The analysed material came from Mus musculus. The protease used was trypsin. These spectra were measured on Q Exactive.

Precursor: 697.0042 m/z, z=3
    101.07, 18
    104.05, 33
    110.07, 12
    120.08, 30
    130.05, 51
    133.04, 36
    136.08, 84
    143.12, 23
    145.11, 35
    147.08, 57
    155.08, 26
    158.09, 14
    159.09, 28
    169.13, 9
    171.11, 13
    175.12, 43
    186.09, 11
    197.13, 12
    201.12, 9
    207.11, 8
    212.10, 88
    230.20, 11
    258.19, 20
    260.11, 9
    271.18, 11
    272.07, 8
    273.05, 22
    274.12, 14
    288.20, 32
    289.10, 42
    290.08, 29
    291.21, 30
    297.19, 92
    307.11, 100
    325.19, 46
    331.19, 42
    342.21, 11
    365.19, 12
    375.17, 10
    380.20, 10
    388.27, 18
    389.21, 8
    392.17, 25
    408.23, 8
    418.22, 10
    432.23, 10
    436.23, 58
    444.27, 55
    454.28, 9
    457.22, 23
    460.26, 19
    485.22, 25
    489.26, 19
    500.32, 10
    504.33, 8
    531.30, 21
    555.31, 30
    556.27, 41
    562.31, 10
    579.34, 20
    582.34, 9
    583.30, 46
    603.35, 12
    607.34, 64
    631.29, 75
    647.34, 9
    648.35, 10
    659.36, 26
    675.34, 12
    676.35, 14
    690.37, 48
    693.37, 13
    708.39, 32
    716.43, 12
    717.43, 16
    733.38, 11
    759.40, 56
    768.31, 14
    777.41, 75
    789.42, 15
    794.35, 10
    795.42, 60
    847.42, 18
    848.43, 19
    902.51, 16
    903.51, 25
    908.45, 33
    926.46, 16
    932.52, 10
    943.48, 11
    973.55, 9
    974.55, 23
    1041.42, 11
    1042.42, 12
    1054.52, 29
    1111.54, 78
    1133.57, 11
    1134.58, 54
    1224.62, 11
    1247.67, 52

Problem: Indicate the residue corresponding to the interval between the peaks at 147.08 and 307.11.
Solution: Gap: 160.03 | Match: cysteine (C) with carbamidomethylation | Residue mass: 160.03

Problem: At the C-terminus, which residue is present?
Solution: Q (glutamine).

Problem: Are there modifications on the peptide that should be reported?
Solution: Yes. To report: an iTRAQ 4-plex tag on the N-terminus and carbamidomethylation on C16.

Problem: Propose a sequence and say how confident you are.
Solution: (+144.10)-WLYTSMQGIAYPGGIC(+57.02)Q [near certain]

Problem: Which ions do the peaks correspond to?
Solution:
307.11,y2
212.10,internal PGG
136.08,imm. Y
1111.54,b8
631.29,y6
777.41,b5-H2O
607.34,b3
795.42,b5
147.08,y1
444.27,b2
130.05,y1-NH3
690.37,b4-H2O
325.19,internal PGGI
289.10,y2-H2O
331.19,b1
133.04,imm. C(cam)
145.11,cleaved tag
104.05,imm. M
908.45,b6-H2O
708.39,b4
1054.52,b7
290.08,y2-NH3
159.09,imm. W
485.22,internal PGGIC(+57.02)
579.34,a3
101.07,imm. Q
926.46,b6
1224.62,b9
794.35,y7
375.17,internal YPGG

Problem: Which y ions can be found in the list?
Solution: y1, y2, y6 and y7.

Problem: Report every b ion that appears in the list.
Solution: b1, b2, b3, b4, b5, b6, b7, b8 and b9.

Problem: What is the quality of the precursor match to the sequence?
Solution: Error -1.1 ppm vs. calculated m/z 697.0050.

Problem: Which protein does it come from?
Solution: Disintegrin and metalloproteinase domain-containing protein 7 (Adam7, O35227), residues 295 to 311.